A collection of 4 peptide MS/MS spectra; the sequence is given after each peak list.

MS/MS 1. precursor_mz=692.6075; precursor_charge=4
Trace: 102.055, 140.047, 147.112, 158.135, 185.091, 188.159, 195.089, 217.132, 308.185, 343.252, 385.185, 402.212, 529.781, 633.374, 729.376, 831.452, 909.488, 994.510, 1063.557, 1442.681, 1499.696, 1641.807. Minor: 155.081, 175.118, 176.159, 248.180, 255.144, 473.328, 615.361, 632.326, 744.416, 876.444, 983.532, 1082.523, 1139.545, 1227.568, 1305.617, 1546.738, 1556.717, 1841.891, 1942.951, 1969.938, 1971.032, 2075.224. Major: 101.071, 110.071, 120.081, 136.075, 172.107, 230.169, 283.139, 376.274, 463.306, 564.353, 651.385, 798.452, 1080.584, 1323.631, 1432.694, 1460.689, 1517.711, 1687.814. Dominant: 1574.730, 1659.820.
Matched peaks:
y1	376.274
y2	463.306
y3	564.353
y4	651.385
y5	798.452
y7	983.532
y8	1080.584
b6	1082.523
b7	1139.545
b9	1323.631
b10	1460.689
b11	1517.711
b12	1574.730
b13	1687.814
b15	1841.891
b16	1969.938
y4-H2O	633.374
y6-NH3	909.488
y8-NH3	1063.557
b9-H2O	1305.617
b10-H2O	1442.681
b11-H2O	1499.696
b12-H2O	1556.717
a10	1432.694
a12	1546.738
a13	1659.820
GP internal	155.081
PS internal	185.091
HG internal	195.089
PGQ internal	283.139
imm. Q	101.071
imm. E	102.055
imm. H	110.071
imm. F	120.081
imm. Y	136.075
intact tag	230.169
Sequence: [+229.1629]-FRYPC[+57.0215]EGPSHGGLPGQFSTSK[+229.1629] 99%

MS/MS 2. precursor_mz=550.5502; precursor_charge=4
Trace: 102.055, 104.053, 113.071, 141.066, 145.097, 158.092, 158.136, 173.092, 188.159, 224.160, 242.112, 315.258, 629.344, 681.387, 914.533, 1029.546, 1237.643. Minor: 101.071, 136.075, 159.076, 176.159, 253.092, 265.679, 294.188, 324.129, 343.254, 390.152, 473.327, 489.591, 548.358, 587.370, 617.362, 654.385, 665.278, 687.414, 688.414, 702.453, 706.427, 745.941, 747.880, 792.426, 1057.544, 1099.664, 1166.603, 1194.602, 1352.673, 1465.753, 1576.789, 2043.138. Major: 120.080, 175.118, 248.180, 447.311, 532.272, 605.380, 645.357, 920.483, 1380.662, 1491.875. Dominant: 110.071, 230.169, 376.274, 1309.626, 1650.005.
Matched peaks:
y1	376.274
y2	447.311
y2^2	224.160
y3	548.358
y4	605.380
y5	706.427
b3	532.272
b4	645.357
b5	792.426
b6	920.483
b7	1057.544
b8	1194.602
b9	1309.626
b10	1380.662
y3-H2O^2	265.679
y4-H2O	587.370
y4-H2O^2	294.188
y5-H2O	688.414
b12-H2O	1576.789
a4	617.362
a7	1029.546
a8	1166.603
a10	1352.673
TG-H2O internal	141.066
TA-CO internal	145.097
TG internal	159.076
TA internal	173.092
HD internal	253.092
HDA internal	324.129
HHD internal	390.152
imm. Q	101.071
imm. M	104.053
imm. H	110.071
imm. F	120.080
intact tag	230.169
Sequence: [+229.1629]-NMGLFQHHDAITGTAK[+229.1629] 99%

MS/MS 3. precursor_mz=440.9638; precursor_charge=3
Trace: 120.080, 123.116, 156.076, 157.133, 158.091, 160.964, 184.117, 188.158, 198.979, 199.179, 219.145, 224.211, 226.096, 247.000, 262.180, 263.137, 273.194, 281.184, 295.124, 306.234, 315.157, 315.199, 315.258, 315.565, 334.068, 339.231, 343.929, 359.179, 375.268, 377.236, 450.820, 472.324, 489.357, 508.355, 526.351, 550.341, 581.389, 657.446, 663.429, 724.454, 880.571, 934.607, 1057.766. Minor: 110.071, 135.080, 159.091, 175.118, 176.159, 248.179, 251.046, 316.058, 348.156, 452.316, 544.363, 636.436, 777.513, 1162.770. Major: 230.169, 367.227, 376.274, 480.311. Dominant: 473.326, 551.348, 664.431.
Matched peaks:
y1	376.274
y2	473.326
y3	544.363
y4	657.446
b1	367.227
b1^2	184.117
b2	480.311
b3	551.348
b4	664.431
b5	777.513
y3-H2O	526.351
a1	339.231
a2	452.316
a4	636.436
imm. H	110.071
intact tag	230.169
Sequence: [+229.1629]-HLALLAPK[+229.1629] 98%

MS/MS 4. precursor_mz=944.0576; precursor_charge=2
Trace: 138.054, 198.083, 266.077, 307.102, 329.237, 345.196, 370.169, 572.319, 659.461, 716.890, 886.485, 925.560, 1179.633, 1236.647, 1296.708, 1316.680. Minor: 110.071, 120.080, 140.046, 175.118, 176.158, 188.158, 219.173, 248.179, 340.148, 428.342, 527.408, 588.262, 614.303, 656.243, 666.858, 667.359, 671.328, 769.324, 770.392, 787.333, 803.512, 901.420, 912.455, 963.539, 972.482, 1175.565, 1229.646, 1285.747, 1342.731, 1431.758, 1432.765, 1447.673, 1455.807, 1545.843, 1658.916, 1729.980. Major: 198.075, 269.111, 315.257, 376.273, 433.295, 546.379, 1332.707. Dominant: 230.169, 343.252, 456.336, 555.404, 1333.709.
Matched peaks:
y1	376.273
y2	433.295
y3	546.379
y4	659.461
y6	803.512
y7	963.539
y11	1332.707
y11^2	666.858
b1	343.252
b2	456.336
b3	555.404
a1	315.257
a2	428.342
a3	527.408
PGSQ internal	370.169
intact tag	230.169
Sequence: [+229.1629]-LIVPGSQC[+57.0215]GSIIGK[+229.1629] 95%

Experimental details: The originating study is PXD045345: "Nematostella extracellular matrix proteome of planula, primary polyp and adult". Organism(s): Nematostella vectensis. Cleavage enzyme: trypsin. The measurements were made on Q Exactive.